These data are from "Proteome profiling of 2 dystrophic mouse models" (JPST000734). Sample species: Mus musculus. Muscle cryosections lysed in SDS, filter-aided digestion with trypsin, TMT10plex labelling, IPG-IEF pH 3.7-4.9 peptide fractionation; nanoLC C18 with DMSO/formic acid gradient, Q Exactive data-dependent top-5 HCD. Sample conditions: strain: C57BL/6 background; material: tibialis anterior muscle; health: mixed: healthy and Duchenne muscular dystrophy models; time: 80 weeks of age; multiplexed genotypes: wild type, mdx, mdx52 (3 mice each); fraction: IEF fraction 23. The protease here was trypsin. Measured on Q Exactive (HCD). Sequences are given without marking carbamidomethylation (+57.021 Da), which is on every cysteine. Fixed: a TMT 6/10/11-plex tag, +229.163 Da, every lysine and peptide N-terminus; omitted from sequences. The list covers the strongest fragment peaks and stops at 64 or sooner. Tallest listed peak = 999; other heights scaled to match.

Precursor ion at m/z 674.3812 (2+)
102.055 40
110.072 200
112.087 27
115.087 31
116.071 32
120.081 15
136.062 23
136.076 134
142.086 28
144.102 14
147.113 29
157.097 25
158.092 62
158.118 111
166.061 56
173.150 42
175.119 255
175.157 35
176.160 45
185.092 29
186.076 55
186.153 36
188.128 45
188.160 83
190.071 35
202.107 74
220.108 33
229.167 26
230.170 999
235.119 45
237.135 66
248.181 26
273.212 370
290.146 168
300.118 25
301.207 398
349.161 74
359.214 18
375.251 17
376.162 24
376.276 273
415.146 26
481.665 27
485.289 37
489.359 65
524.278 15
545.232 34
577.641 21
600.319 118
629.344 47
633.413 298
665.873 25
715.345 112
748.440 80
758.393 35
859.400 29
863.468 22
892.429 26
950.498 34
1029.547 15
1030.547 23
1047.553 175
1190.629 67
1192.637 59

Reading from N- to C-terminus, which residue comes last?
That is lysine (K).

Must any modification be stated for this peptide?
Negative.

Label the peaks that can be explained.
ion	m/z
y1 +K	376.276
y2 +L	489.359
y4 +GS	633.413
y5 +D	748.440
y6 +D	863.468
y7 +S	950.498
y8 +P	1047.553
y8^2	524.278
b1 +A	301.207
b3 +PS	485.289
b4 +D	600.319
b5 +D	715.345
b7 +GS	859.400
y8-18	1029.547
a1	273.212
parent-17^2	665.873
internal PSD	300.118
internal PSDD	415.146
whole tag	230.170

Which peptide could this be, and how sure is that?
  APSDDGSLK, probability 0.99